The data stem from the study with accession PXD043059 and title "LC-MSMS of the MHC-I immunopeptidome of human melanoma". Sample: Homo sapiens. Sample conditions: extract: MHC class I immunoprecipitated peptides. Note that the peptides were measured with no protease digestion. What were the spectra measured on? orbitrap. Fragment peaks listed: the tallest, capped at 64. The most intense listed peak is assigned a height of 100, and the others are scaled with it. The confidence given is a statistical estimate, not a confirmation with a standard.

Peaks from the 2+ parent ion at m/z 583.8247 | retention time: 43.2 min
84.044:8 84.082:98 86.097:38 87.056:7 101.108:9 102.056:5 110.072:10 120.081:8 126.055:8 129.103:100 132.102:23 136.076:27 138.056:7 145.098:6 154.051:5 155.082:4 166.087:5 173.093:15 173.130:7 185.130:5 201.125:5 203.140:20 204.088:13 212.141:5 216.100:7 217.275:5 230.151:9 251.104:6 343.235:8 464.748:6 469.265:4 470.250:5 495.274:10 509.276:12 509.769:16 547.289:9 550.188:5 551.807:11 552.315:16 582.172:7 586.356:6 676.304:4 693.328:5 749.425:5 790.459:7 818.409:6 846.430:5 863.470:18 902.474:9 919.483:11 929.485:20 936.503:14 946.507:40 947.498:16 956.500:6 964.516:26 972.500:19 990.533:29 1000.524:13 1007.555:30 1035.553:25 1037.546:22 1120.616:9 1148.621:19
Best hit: KTLKDYNTAL (0.99)
Mods: none | Chemical formula: C52H87N13O17 | Monoisotopic mass: 1165.6343 Da | Precursor error: +0.5 ppm | Intensity explained: 49% | Backbone bonds with an ion: 7 of 9 | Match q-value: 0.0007 | Protein: RNA-binding protein 12B (RBM12B, Q8IXT5) | Location: 332-341 | Protein's organism: Homo sapiens
Peaks accounted for: 84.082 = imm(K-NH3), 86.097 = imm(L/I), 87.056 = imm(N), 101.108 = a1, 132.102 = y1, 136.076 = imm(Y), 185.130 = y2-H2O, 203.140 = y2, 212.141 = b2-H2O, 230.151 = b2, 343.235 = b3, 509.276 = b9-H2O++, 509.769 = b9-NH3++, 586.356 = b5, 749.425 = b6, 846.430 = b7-NH3, 863.470 = b7, 919.483 = y8-H2O, 946.507 = b8-H2O, 947.498 = b8-NH3, 964.516 = b8, 1007.555 = a9, 1035.553 = b9